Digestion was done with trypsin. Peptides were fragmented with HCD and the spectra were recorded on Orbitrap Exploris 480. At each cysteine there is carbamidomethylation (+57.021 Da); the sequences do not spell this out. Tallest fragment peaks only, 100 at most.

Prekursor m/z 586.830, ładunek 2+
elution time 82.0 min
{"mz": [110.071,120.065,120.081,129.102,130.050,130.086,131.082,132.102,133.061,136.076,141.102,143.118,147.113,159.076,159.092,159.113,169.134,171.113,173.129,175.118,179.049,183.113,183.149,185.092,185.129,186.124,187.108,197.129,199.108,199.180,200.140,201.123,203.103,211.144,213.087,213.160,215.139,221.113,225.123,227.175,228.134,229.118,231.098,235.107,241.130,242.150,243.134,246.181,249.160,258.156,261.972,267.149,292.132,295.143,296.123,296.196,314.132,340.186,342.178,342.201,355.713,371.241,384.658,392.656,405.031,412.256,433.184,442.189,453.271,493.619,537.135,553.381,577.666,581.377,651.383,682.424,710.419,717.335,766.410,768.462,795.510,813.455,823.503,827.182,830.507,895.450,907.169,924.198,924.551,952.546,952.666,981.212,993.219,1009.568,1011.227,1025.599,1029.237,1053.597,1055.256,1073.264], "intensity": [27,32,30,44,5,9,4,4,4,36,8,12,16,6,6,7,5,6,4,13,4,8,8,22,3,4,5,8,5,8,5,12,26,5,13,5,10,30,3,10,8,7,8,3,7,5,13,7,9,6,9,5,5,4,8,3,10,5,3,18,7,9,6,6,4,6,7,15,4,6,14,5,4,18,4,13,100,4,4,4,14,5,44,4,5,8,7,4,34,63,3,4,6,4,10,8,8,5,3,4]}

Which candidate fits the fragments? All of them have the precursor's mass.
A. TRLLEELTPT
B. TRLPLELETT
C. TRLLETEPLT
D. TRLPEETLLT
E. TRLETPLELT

Chosen: B (TRLPLELETT). b and y ions that find a matching peak: 4 for A, 11 for B, 4 for C, 4 for D and 4 for E.

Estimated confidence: near certain, 99%
Ions assigned:
120.065,y1
203.103,y2-H2O
221.113,y2
241.130,b2-NH3
258.156,b2
340.186,int(PLE)
355.713,b6²⁺
371.241,b3
412.256,b7²⁺
453.271,int(LPLE)
553.381,a5
581.377,b5
682.424,a6
710.419,b6
795.510,a7
823.503,b7
924.551,a8
952.546,b8
1025.599,a9
1053.597,b9